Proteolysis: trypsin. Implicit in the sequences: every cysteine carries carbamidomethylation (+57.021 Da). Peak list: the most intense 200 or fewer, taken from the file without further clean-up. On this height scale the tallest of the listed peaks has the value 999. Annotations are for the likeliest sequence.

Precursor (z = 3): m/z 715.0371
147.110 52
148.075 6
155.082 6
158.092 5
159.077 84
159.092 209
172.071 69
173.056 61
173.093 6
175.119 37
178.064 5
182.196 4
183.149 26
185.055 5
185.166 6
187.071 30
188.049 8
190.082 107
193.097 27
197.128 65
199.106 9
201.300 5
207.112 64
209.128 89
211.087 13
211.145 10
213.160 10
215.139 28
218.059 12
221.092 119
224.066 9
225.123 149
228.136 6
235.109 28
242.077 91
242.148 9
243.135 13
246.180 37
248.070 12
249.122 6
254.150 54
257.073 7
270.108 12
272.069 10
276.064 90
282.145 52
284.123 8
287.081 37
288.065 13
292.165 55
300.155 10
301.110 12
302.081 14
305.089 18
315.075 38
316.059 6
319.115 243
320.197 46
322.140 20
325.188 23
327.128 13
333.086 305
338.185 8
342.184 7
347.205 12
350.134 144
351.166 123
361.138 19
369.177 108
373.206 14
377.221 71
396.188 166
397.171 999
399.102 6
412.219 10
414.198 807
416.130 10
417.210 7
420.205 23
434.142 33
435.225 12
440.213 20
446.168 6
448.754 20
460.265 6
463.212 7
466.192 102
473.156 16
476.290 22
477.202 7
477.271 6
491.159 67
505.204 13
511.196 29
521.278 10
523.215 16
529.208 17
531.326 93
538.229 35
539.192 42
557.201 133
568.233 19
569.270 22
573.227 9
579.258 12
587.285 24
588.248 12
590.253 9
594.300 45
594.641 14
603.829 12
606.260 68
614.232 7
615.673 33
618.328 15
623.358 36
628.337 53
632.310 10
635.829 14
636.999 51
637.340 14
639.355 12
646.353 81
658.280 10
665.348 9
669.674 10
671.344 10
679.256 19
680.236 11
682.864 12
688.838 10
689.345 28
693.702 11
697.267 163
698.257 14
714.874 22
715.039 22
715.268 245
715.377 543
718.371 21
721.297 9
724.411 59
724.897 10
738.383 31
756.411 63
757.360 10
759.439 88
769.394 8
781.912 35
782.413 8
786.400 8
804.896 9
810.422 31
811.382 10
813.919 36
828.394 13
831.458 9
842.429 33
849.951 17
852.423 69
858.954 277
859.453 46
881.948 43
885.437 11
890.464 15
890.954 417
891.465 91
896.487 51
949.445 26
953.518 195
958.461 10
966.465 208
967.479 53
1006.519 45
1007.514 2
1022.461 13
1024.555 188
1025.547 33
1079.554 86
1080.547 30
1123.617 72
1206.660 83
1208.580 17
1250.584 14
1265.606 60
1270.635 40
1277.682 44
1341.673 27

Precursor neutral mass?
The expression (m/z − 1.00728) × 3 evaluates to 2142.089 Da.

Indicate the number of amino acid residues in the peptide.
It contains 21 residues.

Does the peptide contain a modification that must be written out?
Yes. What should be reported: deamidation on N6 and oxidation on M10.

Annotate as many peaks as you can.
175.119  y1 +R
347.205  y3 +TA
531.326  y5 +AL
646.353  y6 +D
759.439  y7 +I
896.487  y8 +H
448.754  y8(2+)
953.518  y9 +G
1024.555  y10 +A
1123.617  y11 +V
635.829  y12(2+) +M[Oxidation]
671.344  y13(2+) +A
756.411  y15(2+) +GL
813.919  y16(2+) +N[Deamidated]
842.429  y17(2+) +G
890.954  y18(2+) +P
235.109  b2 +AY
632.310  b6
158.092  y1-17
628.337  y6-18
1206.660  y12-64
639.355  y13-64(2+)
858.954  y18-64(2+)
881.948  y18-18(2+)
587.285  b12-17(2+)
207.112  a2
693.702  parent-64(3+)
715.039  parent(3+)
859.453  y18-64(2+) 13C

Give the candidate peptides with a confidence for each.
  AYKPGN[Deamidated]GLAM[Oxidation]VAGHIDALTAR | 0.98

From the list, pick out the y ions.
y1, y3, y5, y6, y7, y8, y9, y10, y11, y12, y13, y15, y16, y17 and y18.